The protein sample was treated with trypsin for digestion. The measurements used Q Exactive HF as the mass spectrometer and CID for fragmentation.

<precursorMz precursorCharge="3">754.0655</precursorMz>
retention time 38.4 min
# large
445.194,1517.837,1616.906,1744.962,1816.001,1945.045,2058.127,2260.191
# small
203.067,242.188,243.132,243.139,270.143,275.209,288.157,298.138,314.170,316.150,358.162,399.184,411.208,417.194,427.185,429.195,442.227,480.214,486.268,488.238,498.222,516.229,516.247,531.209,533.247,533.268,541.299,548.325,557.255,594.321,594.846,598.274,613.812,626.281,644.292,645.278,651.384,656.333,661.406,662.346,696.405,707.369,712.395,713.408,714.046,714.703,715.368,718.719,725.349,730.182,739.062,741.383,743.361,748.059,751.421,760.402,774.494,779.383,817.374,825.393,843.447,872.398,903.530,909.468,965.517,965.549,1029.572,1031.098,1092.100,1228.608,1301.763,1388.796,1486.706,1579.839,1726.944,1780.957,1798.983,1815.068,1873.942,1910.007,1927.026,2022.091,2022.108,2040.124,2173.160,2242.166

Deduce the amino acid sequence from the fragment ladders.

The 3+ precursor at m/z 754.0655 corresponds to a neutral mass of 2259.175 Da.

The y ladder begins at 19.018 (water plus a proton) and is read from the C-terminus:
y2 275.209: +256.191 = a mass that would fit K + K
y4 548.325: +273.116 = maybe C(+57.02) + L/I, or S + W; order not shown
y5 661.406: +113.081 = L/I
y6 774.494: +113.088 = L/I
y7 903.530: +129.036 = E
y 1301.763: +398.233 = a gap, left open
y 1388.796: +87.033 = S
y 1517.837: +129.041 = E
y 1616.906: +99.069 = V
y 1744.962: +128.056 = Q
y 1816.001: +71.039 = A
y 1945.045: +129.044 = E
y 2058.127: +113.082 = L/I
y 2173.160: +115.033 = D
Interval from the last y ion to the full peptide (MH+): 87.02 = S

Stepping through the b ions from the N-terminus, beginning from a proton (1.007):
b2 203.067: +202.060 = maybe A + M, or D + S; order not shown
b3 316.150: +113.083 = L/I
b4 445.194: +129.044 = E
b5 516.229: +71.035 = A
b6 644.292: +128.063 = Q
b7 743.361: +99.069 = V
b8 872.398: +129.037 = E
b 1228.608: +356.210 = a gap, left open
b 1486.706: +258.098 = a mass that would fit E + E

Given the precursor mass, the b ion at 1228.608 and the y ion at 1301.763 break bonds that are 269.18 apart: maybe L/I + R; order not shown
Given the precursor mass, the b ion at 1228.608 and the y ion at 903.530 break bonds that are 129.05 apart: E

These steps get as far as SDLEAQVES<269.18>EELL<273.116><256.191>, leaving the gaps open. Mass does not tell L from I, so L stands for either.

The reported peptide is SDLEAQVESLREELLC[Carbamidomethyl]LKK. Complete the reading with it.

LR accounts for the 269.18 gap (calc. 269.185).
C[Carbamidomethyl]L accounts for the 273.116 gap (calc. 273.115).
KK accounts for the 256.191 gap (calc. 256.190).
Peptide mass: 2259.178 Da (calculated).

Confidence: very strong, 99%
Ion assignments:
- b2+, 203.067
- internal LK, 242.188
- y2+, 275.209
- a3+, 288.157
- b3-H2O+, 298.138
- internal LEA, 314.170
- b3+, 316.150
- internal DLE, 358.162
- b4-H2O+, 427.185
- internal DLEA, 429.195
- internal LEAQ, 442.227
- b4+, 445.194
- internal ESLR, 486.268
- a5+, 488.238
- b5-H2O+, 498.222
- b5+, 516.229
- internal ELLC[Carbamidomethyl], 516.247
- y4+, 548.325
- y9++, 594.846
- b6-H2O+, 626.281
- b6+, 644.292
- y10++, 651.384
- y5+, 661.406
- a7+, 715.368
- b7-H2O+, 725.349
- b7+, 743.361
- p-H2O+++, 748.059
- y6+, 774.494
- b8+, 872.398
- y7+, 903.530
- y17++, 1029.572
- b11+, 1228.608
- y10+, 1301.763
- y11+, 1388.796
- b13+, 1486.706
- y12+, 1517.837
- y13+, 1616.906
- y14-H2O+, 1726.944
- y14+, 1744.962
- y15-NH3+, 1798.983
- y15+, 1816.001
- y16-H2O+, 1927.026
- y16+, 1945.045
- y17-H2O+, 2040.124
- y17+, 2058.127
- y18+, 2173.160
- p+, 2260.191